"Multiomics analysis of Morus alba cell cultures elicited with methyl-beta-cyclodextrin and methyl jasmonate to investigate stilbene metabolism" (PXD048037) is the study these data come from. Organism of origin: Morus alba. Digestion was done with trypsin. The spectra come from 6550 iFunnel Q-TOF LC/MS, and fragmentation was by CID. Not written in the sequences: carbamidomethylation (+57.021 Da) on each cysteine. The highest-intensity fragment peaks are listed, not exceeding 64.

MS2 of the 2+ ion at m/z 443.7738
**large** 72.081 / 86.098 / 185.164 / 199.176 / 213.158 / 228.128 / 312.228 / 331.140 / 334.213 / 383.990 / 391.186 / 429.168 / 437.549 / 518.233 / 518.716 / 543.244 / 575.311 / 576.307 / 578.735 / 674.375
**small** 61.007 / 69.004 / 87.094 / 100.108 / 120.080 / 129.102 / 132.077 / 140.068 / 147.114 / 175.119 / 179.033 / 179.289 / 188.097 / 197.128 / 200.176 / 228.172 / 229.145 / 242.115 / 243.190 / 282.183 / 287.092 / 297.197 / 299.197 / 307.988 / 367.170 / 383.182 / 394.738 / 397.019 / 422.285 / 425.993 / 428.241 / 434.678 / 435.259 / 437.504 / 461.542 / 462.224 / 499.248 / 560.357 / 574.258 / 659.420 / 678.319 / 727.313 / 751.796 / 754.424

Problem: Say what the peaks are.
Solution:
- y1 +R, 175.119
- y3 +ES, 391.186
- y4 +A, 462.224
- y5 +L, 575.311
- y6 +V, 674.375
- b2 +VL, 213.158
- b3 +V, 312.228
- a2, 185.164
- parent-NH3^2+, 435.259
- imm V, 72.081
- imm L/I, 86.098

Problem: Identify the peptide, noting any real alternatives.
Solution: VLVLAESR
Posterior probability: 98%
Other contenders: none

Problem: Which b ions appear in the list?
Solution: b2 and b3.

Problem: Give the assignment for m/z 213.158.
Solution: For m/z 213.158, the assignment is b2: the first 2 residues (VL), charge 1+.

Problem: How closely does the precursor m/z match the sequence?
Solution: Compared with the calculated m/z (443.7715), the error amounts to +5.3 ppm.